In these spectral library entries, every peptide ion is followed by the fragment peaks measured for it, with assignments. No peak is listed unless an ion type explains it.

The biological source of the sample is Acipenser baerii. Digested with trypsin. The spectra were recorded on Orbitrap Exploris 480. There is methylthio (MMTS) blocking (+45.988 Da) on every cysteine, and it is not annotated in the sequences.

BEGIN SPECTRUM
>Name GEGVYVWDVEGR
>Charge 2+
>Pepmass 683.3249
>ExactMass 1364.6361
  136.0754: 335 "imm Y"
  175.1190: 108 "y1"
  232.1403: 81 "y2"
  235.1436: 147 "internal VY-CO"
  244.0930: 303 "b3"
  263.1396: 74 "internal VY"
  460.2533: 184 "y4"
  575.2784: 158 "y5"
  761.3571: 751 "y6"
  860.4274: 512 "y7"
  1023.4879: 1000 "y8"
  1179.5858: 104 "y10"
END SPECTRUM
Match confidence: very strong

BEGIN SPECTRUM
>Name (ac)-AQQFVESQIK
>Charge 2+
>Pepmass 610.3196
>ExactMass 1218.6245
  101.0707: 1000 "imm Q"
  120.0802: 429 "imm F"
  214.1178: 164 "a2"
  242.1138: 907 "b2"
  370.1699: 406 "b3"
  475.2875: 610 "y4"
  604.3307: 798 "y5"
  703.3997: 834 "y6"
  850.4684: 868 "y7"
  961.4992: 340 "y8-NH3"
  978.5248: 296 "y8"
  1088.5697: 276 "y9-H2O"
END SPECTRUM
Match confidence: very strong

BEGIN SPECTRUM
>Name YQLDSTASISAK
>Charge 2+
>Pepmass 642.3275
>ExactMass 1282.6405
  136.0754: 1000 "imm Y"
  201.1211: 50 "y2-NH3"
  218.1499: 35 "y2"
  229.1198: 38 "internal LD"
  264.1341: 32 "a2"
  275.1013: 156 "b2-NH3"
  292.1300: 407 "b2"
  305.1820: 169 "y3"
  418.2645: 42 "y4"
  576.3384: 78 "y6"
  764.4171: 161 "y8"
  879.4427: 324 "y9"
  992.5275: 606 "y10"
  1102.5826: 89 "y11-H2O"
  1103.5499: 112 "y11-NH3"
END SPECTRUM
Match confidence: very strong

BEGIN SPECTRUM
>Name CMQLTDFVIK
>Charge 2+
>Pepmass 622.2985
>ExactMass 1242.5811
  101.0707: 770 "imm Q"
  104.0527: 177 "imm M"
  120.0807: 122 "imm F"
  122.0090: 122 "a1"
  130.0860: 169 "y1-NH3"
  147.1135: 378 "y1"
  217.0833: 51 "internal TD"
  219.1496: 25 "internal FV-CO"
  235.1096: 28 "internal DF-CO"
  247.1454: 58 "internal FV"
  253.0499: 1000 "a2"
  263.1035: 50 "internal DF"
  281.0450: 247 "b2"
  330.1652: 64 "internal LTD"
  362.1687: 82 "internal DFV"
  364.1501: 250 "internal TDF"
  373.1906: 32 "internal MQL"
  409.1035: 231 "b3"
  458.2270: 51 "internal QLTD"
  477.2340: 122 "internal LTDF"
  506.3344: 319 "y4"
  722.4092: 883 "y6"
  835.4928: 812 "y7"
  945.5411: 347 "y8-H2O"
  946.5293: 458 "y8-NH3"
  963.5494: 417 "y8"
END SPECTRUM
Match confidence: very strong